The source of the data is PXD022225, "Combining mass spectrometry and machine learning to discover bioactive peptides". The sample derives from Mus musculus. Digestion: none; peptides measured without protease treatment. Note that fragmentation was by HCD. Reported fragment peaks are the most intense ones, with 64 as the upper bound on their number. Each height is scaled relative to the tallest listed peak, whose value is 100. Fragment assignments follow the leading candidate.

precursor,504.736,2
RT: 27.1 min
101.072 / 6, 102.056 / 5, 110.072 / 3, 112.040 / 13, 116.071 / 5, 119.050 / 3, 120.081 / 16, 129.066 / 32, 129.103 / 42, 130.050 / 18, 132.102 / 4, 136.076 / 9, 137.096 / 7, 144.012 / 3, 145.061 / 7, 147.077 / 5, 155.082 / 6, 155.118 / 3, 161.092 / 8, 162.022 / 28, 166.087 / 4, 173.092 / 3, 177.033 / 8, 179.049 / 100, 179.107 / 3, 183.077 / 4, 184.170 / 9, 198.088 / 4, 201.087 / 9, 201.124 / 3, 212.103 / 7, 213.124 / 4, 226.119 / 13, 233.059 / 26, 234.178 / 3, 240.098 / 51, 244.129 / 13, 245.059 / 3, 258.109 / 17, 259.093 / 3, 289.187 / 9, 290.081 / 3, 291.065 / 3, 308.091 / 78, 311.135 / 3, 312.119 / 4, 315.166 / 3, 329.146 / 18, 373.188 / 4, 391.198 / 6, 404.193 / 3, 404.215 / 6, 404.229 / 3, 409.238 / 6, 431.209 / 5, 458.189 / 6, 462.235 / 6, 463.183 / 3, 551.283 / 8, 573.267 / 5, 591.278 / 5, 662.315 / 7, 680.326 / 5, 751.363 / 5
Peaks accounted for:
y2 +AA: 161.092
y3 +K: 289.187
y4 +D: 404.215
y5 +F: 551.283
y6 +E: 680.326
y7 +A: 751.363
b1 +(ac)-S: 130.050
b2 +Q: 258.109
b3 +A: 329.146
b4 +E: 458.189
y6-H2O: 662.315
y8-H2O(2+): 431.209
b2-H2O: 240.098
b3-H2O: 311.135
b3-NH3: 312.119
a1: 102.056
int. DKA: 315.166
int. FDK: 391.198
int. FDKA: 462.235
int. AEFD: 463.183
Imm-Q: 101.072
Imm-F: 120.081
Potential peptides:
1. (ac)-SQAEFDKAA (prob. 0.99)
Elemental formula: C43H65N11O17; Theoretical neutral mass: 1007.4560 Da; Protein match: Acyl-CoA-binding protein (Dbi, P31786); Precursor neutral mass: 1007.457 Da